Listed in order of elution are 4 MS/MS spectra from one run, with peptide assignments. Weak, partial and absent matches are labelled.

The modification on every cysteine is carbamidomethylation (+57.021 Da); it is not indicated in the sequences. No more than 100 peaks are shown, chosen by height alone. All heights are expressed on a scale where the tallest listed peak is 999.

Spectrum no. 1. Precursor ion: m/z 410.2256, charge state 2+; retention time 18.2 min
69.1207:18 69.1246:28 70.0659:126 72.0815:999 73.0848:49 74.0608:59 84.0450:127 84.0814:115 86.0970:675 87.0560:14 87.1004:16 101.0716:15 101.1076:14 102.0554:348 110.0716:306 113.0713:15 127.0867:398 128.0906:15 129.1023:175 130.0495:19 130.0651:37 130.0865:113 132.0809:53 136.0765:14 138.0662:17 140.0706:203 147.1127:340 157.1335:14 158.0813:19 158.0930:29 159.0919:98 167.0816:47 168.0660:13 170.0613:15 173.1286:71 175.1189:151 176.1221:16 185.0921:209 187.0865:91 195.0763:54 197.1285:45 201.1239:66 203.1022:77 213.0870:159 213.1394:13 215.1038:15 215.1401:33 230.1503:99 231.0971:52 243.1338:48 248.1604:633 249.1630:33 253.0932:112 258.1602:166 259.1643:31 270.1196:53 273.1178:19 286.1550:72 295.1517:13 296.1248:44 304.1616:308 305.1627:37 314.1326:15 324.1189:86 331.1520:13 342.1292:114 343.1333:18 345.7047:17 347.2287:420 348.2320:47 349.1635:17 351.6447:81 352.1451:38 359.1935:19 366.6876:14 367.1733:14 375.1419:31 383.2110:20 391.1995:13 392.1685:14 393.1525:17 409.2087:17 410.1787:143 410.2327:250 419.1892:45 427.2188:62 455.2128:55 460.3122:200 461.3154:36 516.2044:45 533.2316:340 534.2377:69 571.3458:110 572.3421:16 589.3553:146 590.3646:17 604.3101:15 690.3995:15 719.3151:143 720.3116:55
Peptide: ETLESIK (65%) or none of these (35%)
Precursor neutral mass: 818.437 Da
Fragment ions:
y1 +K	147.1127
y3 +SI	347.2287
y5 +LE	589.3553
y6 +T	690.3995
y6++	345.7047
b2 +ET	231.0971
y1-H2O	129.1023
y1-NH3	130.0865
y5-H2O	571.3458
b2-H2O	213.0870
b4-H2O	455.2128
a1	102.0554
a2	203.1022
Imm-T	74.0608
Imm-E-H2O	84.0450
Imm-K-NH3	84.0814
Imm-L/I	86.0970
Imm-K	101.1076
Imm-L/I M+1	87.1004
y3 M+1	348.2320

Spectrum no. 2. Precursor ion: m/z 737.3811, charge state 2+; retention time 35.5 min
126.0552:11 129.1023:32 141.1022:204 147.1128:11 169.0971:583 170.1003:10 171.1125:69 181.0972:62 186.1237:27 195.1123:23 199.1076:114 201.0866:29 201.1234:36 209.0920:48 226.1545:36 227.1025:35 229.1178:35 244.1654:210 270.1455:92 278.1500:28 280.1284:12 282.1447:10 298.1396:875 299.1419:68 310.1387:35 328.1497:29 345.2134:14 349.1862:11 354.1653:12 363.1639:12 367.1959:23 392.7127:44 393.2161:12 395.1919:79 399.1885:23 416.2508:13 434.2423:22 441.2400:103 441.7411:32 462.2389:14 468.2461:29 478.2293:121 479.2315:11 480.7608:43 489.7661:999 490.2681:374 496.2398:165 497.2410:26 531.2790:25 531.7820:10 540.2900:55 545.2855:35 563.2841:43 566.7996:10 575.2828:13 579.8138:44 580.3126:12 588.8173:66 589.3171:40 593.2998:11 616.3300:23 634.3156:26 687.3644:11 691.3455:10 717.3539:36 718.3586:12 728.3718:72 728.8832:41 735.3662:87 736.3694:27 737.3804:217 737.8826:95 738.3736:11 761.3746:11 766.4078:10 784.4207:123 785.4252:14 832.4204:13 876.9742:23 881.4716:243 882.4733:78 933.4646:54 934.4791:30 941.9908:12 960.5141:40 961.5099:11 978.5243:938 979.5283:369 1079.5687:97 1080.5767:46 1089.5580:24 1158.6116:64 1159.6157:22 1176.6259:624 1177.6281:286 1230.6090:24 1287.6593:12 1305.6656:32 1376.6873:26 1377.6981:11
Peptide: unassigned
Precursor neutral mass: 1472.748 Da

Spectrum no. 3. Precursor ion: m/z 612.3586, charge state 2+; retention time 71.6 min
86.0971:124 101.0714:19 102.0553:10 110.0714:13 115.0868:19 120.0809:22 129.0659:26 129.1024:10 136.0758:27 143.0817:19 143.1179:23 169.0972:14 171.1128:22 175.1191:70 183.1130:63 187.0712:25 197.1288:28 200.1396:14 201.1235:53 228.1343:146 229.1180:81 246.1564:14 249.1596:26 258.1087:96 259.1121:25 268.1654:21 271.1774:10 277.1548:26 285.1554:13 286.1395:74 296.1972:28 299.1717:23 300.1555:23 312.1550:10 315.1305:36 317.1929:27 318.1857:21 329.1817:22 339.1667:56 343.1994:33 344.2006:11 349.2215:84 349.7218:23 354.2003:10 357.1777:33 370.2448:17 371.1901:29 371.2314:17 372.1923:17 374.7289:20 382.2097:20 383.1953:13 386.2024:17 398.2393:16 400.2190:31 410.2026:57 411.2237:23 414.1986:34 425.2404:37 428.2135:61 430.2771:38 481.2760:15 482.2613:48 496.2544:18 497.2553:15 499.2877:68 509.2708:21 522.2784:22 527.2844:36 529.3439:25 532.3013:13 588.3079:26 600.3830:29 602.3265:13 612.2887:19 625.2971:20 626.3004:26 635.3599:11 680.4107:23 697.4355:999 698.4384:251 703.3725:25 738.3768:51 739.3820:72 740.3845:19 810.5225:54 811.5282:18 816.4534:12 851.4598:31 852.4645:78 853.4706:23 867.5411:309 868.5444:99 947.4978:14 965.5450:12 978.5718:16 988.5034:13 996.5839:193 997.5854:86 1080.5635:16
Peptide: no reliable match
Precursor neutral mass: 1222.703 Da

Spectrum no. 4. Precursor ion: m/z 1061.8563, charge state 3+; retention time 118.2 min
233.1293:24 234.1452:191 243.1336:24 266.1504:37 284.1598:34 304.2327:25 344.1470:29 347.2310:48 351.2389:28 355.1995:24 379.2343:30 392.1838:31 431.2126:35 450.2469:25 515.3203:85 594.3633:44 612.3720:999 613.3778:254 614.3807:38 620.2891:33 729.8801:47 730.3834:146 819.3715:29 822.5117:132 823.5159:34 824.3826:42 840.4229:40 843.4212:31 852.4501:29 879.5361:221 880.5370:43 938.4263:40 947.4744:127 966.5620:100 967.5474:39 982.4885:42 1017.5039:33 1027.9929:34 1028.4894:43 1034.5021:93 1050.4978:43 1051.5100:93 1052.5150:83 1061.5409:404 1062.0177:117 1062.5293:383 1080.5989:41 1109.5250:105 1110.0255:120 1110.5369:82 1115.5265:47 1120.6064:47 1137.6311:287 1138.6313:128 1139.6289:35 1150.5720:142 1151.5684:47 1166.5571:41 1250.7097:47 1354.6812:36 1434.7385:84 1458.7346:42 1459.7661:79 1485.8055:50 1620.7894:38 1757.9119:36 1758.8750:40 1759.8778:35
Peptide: YLDDLGFNLVGFGCTTCIGNSGPLPPAISK (99%)
Formula: C142H219N35O44S2; Calculated mass: 3182.5417 Da; Error: +1.7 ppm; Intensity explained: 58%; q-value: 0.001; Precursor neutral mass: 3182.547 Da
Fragment ions:
y2 +SK	234.1452
y3 +I	347.2310
y5 +PA	515.3203
y6 +P	612.3720
y8 +PL	822.5117
y9 +G	879.5361
y10 +S	966.5620
y11 +N	1080.5989
y12 +G	1137.6311
y13 +I	1250.7097
y20++	1017.5039
b3 +YLD	392.1838
b5 +DL	620.2891
b7 +GF	824.3826
b8 +N	938.4263
b9 +L	1051.5100
b10 +V	1150.5720
b12 +GF	1354.6812
y6-H2O	594.3633
y12-NH3	1120.6064
b9-NH3	1034.5021
internal PPA	266.1504
internal LDD	344.1470
internal SGPL	355.1995
internal LPPA	379.2343
y6 M+1	613.3778
y6 M+2	614.3807
y8 M+1	823.5159
y9 M+1	880.5370
b9 M+1	1052.5150
y12 M+1	1138.6313
y12 M+2	1139.6289
b10 M+1	1151.5684

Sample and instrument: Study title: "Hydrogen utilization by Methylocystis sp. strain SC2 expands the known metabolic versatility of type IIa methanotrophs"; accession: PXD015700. The sample originates from Methylocystis hydrogenophila. Cell pellets lysed by sonication in 2% sodium deoxycholate with TCEP at 95 °C, alkylated with iodoacetamide, digested with LysC and trypsin, SDC removed with TFA, C18 desalted; label-free LC-MS/MS on Q Exactive. Protein digestion was performed with trypsin. Instrument = Q Exactive.